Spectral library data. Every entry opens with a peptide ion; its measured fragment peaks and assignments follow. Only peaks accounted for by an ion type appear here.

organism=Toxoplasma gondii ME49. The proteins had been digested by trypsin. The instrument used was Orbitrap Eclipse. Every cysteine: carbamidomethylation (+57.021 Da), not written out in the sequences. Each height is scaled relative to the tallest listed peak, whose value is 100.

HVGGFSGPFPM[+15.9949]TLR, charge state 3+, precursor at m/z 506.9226
110.071 8 Imm-H
120.080 11 Imm-F
127.086 2 internal GP-CO
155.081 5 internal GP
175.119 7 y1
209.139 8 a2
217.133 18 internal PF-CO
245.097 3 internal PM[+15.9949]
245.129 4 internal PF
284.138 15 b6-H2O++
285.174 9 y5-CH4SO++
288.202 2 y2
293.143 2 b6++
294.155 2 b3
312.649 10 b7-H2O++
317.173 39 y5++
351.178 10 b4
389.250 8 y3
470.249 5 a5
472.287 8 y4-CH4SO
498.246 8 b5
536.287 7 y4
567.266 8 b6-H2O
569.341 87 y5-CH4SO
585.284 4 b6
614.304 12 a7
624.289 24 b7-H2O
633.339 87 y5
642.300 100 b7
716.409 14 y6-CH4SO
780.406 12 y6
813.462 9 y7-CH4SO
858.424 7 a9
877.461 7 y7
886.417 7 b9
Confidence: 0.99